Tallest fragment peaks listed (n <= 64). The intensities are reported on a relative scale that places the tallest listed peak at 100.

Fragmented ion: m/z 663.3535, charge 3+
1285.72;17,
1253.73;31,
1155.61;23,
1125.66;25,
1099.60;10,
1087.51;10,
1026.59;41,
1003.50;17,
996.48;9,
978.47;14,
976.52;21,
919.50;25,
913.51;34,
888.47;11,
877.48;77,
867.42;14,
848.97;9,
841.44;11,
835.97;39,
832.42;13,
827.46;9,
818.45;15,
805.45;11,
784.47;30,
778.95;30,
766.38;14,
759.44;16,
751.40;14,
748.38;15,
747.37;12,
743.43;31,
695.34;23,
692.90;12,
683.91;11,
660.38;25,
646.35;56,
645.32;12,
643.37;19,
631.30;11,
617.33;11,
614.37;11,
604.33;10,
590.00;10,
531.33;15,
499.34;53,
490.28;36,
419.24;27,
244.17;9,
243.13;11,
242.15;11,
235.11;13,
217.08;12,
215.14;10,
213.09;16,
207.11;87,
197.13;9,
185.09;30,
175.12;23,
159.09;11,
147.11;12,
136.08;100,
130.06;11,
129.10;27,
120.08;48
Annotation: y1 +K at 147.11, y4 +PVR at 499.34, y5 +D at 614.37, y7 +GL at 784.47, y8 +E at 913.51, y9 +L at 1026.59, y10 +V at 1125.66, y11 +Q at 1253.73, y12++ +I at 683.91, y14++ +DQ at 805.45, y15++ +S at 848.97, y16++ +G at 877.48, b2 +AY at 235.11, y1-H2O at 129.10, a2 at 207.11, immonium Y at 136.08
Peptide call: AYGSDQIQVLEGLDPVRK
Probability correct: 0.99
Modifications: none | Calculated monoisotopic mass: 1987.0375 Da | Error: +0.6 ppm | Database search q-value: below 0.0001 | Source protein: DNA gyrase subunit B (KIW84_032669, A0A9D4XYK5) | Protein positions: 91-108 | Measured neutral mass: 1987.039 Da | Order taken from the database: A1-Y2, D5-Q6, G12-L13, P15-R17

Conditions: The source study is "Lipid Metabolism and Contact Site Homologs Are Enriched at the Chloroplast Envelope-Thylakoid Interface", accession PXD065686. Sample source (organism): Lathyrus oleraceus. The sample: material: chloroplast membrane fraction; extract: sucrose gradient membrane fraction, in-gel tryptic digest. Proteins were proteolysed with trypsin. Run on Orbitrap Eclipse.